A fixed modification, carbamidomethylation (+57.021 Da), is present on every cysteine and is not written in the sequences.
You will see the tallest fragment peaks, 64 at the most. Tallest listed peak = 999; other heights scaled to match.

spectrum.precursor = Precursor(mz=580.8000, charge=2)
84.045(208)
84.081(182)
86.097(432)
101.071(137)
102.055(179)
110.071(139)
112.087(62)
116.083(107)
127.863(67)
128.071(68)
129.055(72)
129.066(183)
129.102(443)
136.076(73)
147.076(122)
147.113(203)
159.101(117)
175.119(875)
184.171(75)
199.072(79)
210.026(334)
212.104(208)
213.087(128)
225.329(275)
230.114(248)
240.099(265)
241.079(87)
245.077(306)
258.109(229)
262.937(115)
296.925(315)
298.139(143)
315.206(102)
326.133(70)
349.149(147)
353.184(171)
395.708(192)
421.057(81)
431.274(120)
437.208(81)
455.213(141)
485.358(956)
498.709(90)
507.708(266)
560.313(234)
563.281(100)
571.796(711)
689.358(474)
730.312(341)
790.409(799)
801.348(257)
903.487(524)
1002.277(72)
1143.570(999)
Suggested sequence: QELTEEQKR
Match probability: 99%
Formula: C47H81N15O19
Theoretical neutral mass: 1159.5833 Da
Precursor error: +1.8 ppm
Bond coverage: 6 of 8
Order not fixed by the main ion series: Q1-E2, Q7-K8
Matched peaks:
- 175.119: y1+
- 431.274: y3+
- 560.313: y4+
- 689.358: y5+
- 790.409: y6+
- 395.708: y6++
- 903.487: y7+
- 258.109: b2+
- 730.312: b6+
- 240.099: b2-H2O+
- 241.079: b2-NH3+
- 353.184: b3-H2O+
- 455.213: b4-NH3+
- 101.071: a1+
- 230.114: a2+
- 571.796: precursor-H2O++
- 84.045: Imm-E-H2O
- 84.081: Imm-K-NH3
- 86.097: Imm-L/I
- 102.055: Imm-E
- 112.087: Imm-R-NH3

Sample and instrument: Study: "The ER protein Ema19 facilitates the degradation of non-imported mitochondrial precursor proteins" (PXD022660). Species listed for the study: Chlamydomonas reinhardtii and Saccharomyces cerevisiae. Recorded for this sample: material: cell lysate; medium: full medium with 2% glucose; extract: GFP-Trap co-immunoprecipitation, on-bead tryptic digest. The peptides come from proteins digested with trypsin. Data acquired on Q Exactive HF. Note that fragments of known charge are reported as if singly charged.